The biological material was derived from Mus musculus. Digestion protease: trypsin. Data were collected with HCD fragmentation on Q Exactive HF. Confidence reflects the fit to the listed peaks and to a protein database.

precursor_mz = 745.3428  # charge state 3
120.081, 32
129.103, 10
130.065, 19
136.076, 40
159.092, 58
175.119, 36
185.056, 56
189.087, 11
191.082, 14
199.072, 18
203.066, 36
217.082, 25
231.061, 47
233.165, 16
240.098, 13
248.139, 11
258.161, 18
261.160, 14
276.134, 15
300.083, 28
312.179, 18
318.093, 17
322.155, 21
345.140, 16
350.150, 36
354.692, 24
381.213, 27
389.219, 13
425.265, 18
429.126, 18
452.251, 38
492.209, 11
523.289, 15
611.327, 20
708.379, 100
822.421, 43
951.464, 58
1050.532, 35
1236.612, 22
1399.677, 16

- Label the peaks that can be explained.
  175.119 is y1; 312.179 is y2; 425.265 is y3; 611.327 is y5; 708.379 is y6; 354.692 is y6^2; 822.421 is y7; 951.464 is y8; 1050.532 is y9; 1236.612 is y10; 1399.677 is y11; 231.061 is b2; 318.093 is b3; 300.083 is b3-H2O; 429.126 is b4-H2O; 203.066 is a2; 189.087 is internal-SE-CO; 199.072 is internal-SE-H2O; 217.082 is internal-SE; 233.165 is internal-FI-CO; 248.139 is internal-QF-CO; 261.160 is internal-FI; 276.134 is internal-QF; 322.155 is internal-YW-CO; 345.140 is internal-SEQ; 350.150 is internal-YW; 389.219 is internal-QFI; 492.209 is internal-SEQF; 120.081 is imm(F); 136.076 is imm(Y); 159.092 is imm(W)

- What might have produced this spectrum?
  DDSEQFIYWVENPGEIHR (prob. 0.99)

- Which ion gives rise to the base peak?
  It is y6 at m/z 708.379: the last 6 residues (PGEIHR), charge 1+.